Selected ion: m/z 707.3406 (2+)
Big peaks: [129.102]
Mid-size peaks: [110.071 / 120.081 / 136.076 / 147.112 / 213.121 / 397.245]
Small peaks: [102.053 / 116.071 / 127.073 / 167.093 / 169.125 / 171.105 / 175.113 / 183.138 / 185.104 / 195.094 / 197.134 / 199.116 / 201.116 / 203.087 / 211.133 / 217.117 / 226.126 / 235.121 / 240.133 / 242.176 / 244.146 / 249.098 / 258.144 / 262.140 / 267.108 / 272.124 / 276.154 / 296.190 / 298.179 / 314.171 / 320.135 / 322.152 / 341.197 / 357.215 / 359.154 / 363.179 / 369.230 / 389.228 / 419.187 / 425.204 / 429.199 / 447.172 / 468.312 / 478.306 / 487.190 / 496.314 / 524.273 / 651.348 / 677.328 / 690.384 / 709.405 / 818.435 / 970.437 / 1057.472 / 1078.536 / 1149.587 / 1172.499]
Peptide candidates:
1. LKDSPSC(mmts)IVYDK (secure)
Modified residues: methylthio (MMTS) blocking on C7
Taxon: Campylobacter jejuni
Fragment matches: y1-H2O (129.102), y1 (147.112), imm Y (136.076), y10 (1172.499), y8 (970.437), y3 (425.204), y2 (262.140), y4 (524.273), y9 (1057.472), b3 (357.215)

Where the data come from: The sample under study is from Campylobacter jejuni subsp. jejuni 81116. Sample details: strain: 81116; genome: CP000814; material: cells; extract: periplasmic proteins (osmotic shock, TCA precipitation); medium: BHI with 5% fetal bovine serum; time: 16-18 h; setting: microaerobic, 37 °C. Digestion of the proteins employed trypsin. Recorded on Q Exactive.